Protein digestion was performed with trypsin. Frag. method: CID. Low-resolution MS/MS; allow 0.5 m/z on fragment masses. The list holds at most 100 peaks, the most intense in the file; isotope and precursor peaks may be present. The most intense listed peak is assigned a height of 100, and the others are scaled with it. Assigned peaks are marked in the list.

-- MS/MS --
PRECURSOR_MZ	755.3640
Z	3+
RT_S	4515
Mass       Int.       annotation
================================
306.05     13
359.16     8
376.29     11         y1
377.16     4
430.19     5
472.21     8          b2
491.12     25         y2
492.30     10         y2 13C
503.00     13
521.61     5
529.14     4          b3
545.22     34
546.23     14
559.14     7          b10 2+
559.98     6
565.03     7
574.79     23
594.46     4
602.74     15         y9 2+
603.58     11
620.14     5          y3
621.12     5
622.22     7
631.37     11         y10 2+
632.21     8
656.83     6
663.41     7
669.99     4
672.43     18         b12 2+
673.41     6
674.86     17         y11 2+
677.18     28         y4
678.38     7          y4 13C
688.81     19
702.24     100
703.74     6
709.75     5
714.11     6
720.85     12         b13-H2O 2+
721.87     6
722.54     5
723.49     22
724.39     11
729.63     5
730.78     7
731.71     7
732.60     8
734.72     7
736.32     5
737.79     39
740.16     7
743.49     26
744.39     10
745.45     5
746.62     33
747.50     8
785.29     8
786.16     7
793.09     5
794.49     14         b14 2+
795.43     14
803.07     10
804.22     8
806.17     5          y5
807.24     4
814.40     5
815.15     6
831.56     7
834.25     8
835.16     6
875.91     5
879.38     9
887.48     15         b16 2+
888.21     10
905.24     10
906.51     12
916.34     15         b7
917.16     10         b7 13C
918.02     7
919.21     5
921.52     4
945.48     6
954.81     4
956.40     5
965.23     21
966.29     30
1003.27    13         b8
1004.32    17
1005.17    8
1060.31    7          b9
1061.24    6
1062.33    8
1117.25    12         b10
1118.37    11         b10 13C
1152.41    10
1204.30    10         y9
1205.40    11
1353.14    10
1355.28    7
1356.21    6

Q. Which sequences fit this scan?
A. [+229.1629]-LEGGGC[+57.0215]LSGGPEDEGEDK[+229.1629]
Match confidence: secure

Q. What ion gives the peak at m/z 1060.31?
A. Identity of m/z 1060.31: b9 - the first 9 residues (LEGGGCLSG), charge 1+.

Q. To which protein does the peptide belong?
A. ETS domain-containing transcription factor ERF (Erf, P70459, Mus musculus), residues 496 to 513.

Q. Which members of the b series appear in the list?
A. b2, b3, b7, b8, b9, b10, b12, b14 and b16.